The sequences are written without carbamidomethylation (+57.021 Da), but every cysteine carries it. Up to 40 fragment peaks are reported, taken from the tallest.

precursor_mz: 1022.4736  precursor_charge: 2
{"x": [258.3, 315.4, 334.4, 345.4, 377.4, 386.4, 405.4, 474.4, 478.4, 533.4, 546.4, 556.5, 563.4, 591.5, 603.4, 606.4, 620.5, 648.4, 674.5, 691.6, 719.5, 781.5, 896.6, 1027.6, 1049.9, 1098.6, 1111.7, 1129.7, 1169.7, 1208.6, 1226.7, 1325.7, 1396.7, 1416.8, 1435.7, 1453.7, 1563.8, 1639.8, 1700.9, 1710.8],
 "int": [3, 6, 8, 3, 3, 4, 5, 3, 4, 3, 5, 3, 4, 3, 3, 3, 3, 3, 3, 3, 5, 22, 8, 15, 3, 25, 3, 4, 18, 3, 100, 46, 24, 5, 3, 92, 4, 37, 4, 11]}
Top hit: YGIAWGAVGAAMDCFEVAR
Est. probability: 0.99
Competing matches: n/a
PTMs: only the fixed ones; Error: -0.8 ppm; Matched intensity: 89%; Backbone bonds with an ion: 13 of 18; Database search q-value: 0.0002
Labelled peaks:
334.4 b3
345.4 y3
377.4 a4
405.4 b4
474.4 y4
563.4 a5
591.5 b5
603.4 y5-H2O
620.5 a6
648.4 b6
691.6 a7
719.5 b7
781.5 y6
896.6 y7
1027.6 y8
1098.6 y9
1169.7 y10
1208.6 y11-H2O
1226.7 y11
1325.7 y12
1396.7 y13
1435.7 y14-H2O
1453.7 y14
1639.8 y15
1710.8 y16

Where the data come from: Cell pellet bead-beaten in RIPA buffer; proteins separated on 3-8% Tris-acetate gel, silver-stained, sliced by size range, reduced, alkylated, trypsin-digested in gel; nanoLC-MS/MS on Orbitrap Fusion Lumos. Conditions of this sample: run type: fraction series; organism: Candidatus Nanohaloarchaeum antarcticus with Halorubrum lacusprofundi (enrichment co-culture); material: cells (whole cell protein extract); extract: SDS-PAGE gel slice, in-gel trypsin digest; fraction: gel slice below 52 kDa. The proteins underwent trypsin digestion. Instrument of acquisition: Orbitrap Fusion Lumos. Fragment tolerance: 0.5 m/z.